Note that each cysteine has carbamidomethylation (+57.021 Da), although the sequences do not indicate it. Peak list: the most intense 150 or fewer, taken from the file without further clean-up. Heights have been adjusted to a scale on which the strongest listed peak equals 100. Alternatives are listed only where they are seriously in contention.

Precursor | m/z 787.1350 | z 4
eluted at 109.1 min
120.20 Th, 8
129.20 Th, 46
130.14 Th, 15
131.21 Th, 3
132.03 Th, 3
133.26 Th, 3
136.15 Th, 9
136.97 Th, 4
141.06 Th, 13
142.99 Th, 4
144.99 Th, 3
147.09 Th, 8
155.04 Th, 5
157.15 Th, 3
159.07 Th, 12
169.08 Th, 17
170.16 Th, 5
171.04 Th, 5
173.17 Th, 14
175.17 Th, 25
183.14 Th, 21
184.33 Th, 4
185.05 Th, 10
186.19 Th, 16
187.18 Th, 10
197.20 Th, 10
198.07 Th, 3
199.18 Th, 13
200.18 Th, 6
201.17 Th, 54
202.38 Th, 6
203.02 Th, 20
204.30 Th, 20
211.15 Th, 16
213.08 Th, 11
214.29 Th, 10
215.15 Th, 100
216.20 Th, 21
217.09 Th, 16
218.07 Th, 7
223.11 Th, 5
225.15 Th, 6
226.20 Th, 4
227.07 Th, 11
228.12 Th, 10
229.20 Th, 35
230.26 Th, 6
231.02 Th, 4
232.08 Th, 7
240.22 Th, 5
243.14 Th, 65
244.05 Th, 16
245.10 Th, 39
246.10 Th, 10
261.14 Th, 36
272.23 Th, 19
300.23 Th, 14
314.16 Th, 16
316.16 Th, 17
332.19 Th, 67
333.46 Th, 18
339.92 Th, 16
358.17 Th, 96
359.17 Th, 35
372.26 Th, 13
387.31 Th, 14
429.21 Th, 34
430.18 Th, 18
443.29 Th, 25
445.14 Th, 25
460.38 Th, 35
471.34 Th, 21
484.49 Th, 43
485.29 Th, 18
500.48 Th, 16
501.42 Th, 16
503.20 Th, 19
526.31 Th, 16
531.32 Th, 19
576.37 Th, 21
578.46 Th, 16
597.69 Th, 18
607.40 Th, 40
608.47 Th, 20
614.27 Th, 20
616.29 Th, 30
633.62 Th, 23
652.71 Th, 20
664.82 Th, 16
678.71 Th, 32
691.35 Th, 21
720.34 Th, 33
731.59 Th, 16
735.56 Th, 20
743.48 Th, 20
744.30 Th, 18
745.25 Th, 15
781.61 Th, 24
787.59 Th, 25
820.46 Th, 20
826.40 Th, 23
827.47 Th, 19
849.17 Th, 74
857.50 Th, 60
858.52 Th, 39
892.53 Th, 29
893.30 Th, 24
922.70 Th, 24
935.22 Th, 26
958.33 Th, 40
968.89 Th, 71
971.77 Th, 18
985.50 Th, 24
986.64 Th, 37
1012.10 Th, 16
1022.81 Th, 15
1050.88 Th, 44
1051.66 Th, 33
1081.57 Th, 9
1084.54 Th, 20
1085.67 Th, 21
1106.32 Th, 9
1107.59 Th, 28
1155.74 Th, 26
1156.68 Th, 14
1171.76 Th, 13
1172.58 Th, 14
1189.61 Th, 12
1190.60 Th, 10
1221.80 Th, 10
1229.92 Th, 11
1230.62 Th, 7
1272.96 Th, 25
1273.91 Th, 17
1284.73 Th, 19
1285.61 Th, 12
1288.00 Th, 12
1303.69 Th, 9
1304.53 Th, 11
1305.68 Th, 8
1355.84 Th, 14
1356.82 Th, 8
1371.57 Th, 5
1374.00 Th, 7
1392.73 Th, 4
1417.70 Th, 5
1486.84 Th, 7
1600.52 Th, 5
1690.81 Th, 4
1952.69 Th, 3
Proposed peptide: IEDLMSDELGKADELMAEAVQHLFQAGGK
Confidence: firm, 99%
Modified residues: none | Chemical formula: C135H217N35O47S2 | Theoretical neutral mass: 3144.5108 Da | Observed mass: 3144.511 Da | Residues the ladder does not order: I1-E2, S6-D7, E8-L9, G10-K11, A12-D13, E14-L15
Matched peaks: 215.15 (a2), 358.17 (b3), 849.17 (y24 3+), 968.89 (y27 3+), 332.19 (y4), 243.14 (b2), 857.50 (y8), 129.20 (y1-H2O), 1050.88 (y20 2+), 607.40 (y6), 958.33 (y18 2+), 858.52 (y8 isotope), 261.14 (y3), 460.38 (y5), 429.21 (y8 2+), 720.34 (y7), 678.71 (y13 2+), 616.29 (b11 2+), 1155.74 (y11), 1272.96 (y24 2+), 443.29 (a4 or y5-NH3), 922.70 (y17 2+ or b17-H2O 2+), 985.50 (y9), 471.34 (b4), 608.47 (y6 isotope), 1084.54 (y10), 1284.73 (y12), 578.46 (y11 2+), 314.16 (y4-H2O), 1355.84 (y13), 1156.68 (y11 isotope), 1171.76 (y22 2+), 147.09 (y1), 120.20 (imm F), 1356.82 (y13 isotope), 1486.84 (y14), 225.15 (b2-H2O), 1417.70 (b13)

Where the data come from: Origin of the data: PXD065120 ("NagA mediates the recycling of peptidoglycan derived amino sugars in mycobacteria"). This sample is of Mycolicibacterium smegmatis origin. Enzyme used for proteolysis: trypsin. The spectra were recorded on Orbitrap Fusion. The fragment scans are low resolution (about ±0.5 m/z).